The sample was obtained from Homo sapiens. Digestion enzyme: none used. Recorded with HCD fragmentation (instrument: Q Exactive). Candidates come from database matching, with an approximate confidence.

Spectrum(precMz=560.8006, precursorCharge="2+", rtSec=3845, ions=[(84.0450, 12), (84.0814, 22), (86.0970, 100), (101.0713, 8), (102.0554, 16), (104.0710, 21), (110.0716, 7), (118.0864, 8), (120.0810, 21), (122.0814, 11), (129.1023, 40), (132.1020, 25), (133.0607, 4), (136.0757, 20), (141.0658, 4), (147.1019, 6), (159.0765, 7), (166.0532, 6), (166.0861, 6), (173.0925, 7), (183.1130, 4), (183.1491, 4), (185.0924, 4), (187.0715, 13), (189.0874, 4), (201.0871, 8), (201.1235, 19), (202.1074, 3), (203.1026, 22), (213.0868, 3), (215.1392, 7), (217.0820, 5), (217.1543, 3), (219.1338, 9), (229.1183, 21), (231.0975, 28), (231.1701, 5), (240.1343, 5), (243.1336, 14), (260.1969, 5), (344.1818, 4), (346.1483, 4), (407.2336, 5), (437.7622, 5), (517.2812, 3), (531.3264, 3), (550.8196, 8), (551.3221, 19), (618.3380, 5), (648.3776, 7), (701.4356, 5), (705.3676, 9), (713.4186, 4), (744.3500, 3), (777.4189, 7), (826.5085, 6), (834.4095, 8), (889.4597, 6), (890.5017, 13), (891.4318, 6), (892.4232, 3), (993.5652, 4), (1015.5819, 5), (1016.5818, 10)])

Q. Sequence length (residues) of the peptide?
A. Its length is 9 residues.

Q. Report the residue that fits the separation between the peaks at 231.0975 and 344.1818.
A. The gap equals 113.0843 and corresponds to leucine or isoleucine (L/I), which has a residue mass of 113.0841.

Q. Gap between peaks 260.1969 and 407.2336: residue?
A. Subtraction gives 147.0367, which matches the residue mass of methionine (M) with oxidation (147.0354).

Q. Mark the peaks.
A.
132.10 → y1
260.20 → y2
407.23 → y3
648.38 → y5
777.42 → y6
890.50 → y7
231.10 → b2
344.18 → b3
517.28 → y4-H2O
713.42 → y6-CH4SO
826.51 → y7-CH4SO
213.09 → b2-H2O
203.10 → a2
84.05 → imm(E-H2O)
84.08 → imm(K-NH3)
86.10 → imm(L/I)
101.07 → imm(Q)
102.06 → imm(E)

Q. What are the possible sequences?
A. {"TELELQM[Oxidation]KL": 0.99}

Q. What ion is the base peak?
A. The m/z 86.0970 peak is imm(L/I), meaning the immonium ion of leucine or isoleucine.

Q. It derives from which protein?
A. WD repeat-containing protein 75 (WDR75, Q8IWA0), residues 413 to 421.

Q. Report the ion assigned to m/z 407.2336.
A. The m/z 407.2336 peak is y3, meaning the last 3 residues (MKL), charge 1+.